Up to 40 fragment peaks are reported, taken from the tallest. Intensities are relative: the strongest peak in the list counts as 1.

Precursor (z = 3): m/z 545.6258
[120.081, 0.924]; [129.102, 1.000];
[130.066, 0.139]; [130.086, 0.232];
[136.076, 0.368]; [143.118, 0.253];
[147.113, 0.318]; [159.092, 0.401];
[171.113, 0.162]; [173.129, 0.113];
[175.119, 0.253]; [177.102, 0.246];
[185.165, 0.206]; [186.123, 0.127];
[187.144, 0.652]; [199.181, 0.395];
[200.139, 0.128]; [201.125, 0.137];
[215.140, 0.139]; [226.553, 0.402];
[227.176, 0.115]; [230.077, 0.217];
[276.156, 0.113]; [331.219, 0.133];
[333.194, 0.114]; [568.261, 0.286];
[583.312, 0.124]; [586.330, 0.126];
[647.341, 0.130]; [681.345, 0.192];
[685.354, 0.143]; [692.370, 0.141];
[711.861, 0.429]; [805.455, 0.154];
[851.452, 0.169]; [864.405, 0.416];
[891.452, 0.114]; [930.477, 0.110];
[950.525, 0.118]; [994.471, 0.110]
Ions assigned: 129.102 [y1-H2O], 136.076 [imm. Y], 147.113 [y1], 568.261 [y4], 130.086 [y1-NH3], 230.077 [b2], 681.345 [y5], 851.452 [y7], 685.354 [b6], 130.066 [y2-NH3 2+], 950.525 [y8], 276.156 [y2]
Peptide candidates:
- DNIDKVVGLIYEEK (near certain)
PTMs: none
Formula: C73H119N17O25
Theoretical neutral mass: 1633.8563 Da
Error: -0.4 ppm
Matched intensity: 33%
Cleavages seen: 7 of 13
From protein: 2-C-methyl-D-erythritol 2,4-cyclodiphosphate synthase (ispF, H9U9N6)
Location: 9-22
Protein's organism: Fervidobacterium pennivorans
Residues whose order the peaks leave open: D1-N2, I3-V6, G8-L9, Y11-E12

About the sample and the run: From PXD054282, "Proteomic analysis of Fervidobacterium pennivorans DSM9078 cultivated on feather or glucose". organism=Fervidobacterium pennivorans DSM 9078. The sample: strain: DSM 9078; genome: CP003260. Peptides were produced with trypsin as the protease. Data acquired on Orbitrap Exploris 480.